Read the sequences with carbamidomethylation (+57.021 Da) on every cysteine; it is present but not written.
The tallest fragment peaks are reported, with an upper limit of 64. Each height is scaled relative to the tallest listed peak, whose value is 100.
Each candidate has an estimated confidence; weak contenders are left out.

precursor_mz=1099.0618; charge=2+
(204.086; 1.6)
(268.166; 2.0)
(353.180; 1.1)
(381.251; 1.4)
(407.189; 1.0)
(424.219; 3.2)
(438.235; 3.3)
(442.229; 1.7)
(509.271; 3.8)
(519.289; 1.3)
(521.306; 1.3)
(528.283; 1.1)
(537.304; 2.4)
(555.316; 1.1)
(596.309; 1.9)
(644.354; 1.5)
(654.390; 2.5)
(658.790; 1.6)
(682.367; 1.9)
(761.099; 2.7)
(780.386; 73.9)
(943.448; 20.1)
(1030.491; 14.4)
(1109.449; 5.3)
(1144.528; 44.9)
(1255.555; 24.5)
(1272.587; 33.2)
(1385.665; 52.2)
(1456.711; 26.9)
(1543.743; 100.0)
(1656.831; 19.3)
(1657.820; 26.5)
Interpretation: VSSPVALSALQNSYPSSAGSFK [highly likely, 95%]
Mods: none | Calculated monoisotopic mass: 2196.1063 Da | Cleavages seen: 12 of 21 | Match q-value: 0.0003 | Residues whose order the peaks leave open: V1-A6, P15-S16, G19-K22
What each peak is:
438.235 → y4
509.271 → y5
596.309 → y6
780.386 → y8
943.448 → y9
1030.491 → y10
1144.528 → y11
1272.587 → y12
1385.665 → y13
1456.711 → y14
1543.743 → y15
1656.831 → y16
654.390 → b7
1255.555 → y12-NH3
353.180 → b4-H2O
268.166 → int PVA
381.251 → int PVAL
1657.820 → y16 M+1

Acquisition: Peptides were generated by digestion with trypsin. Run on Q Exactive.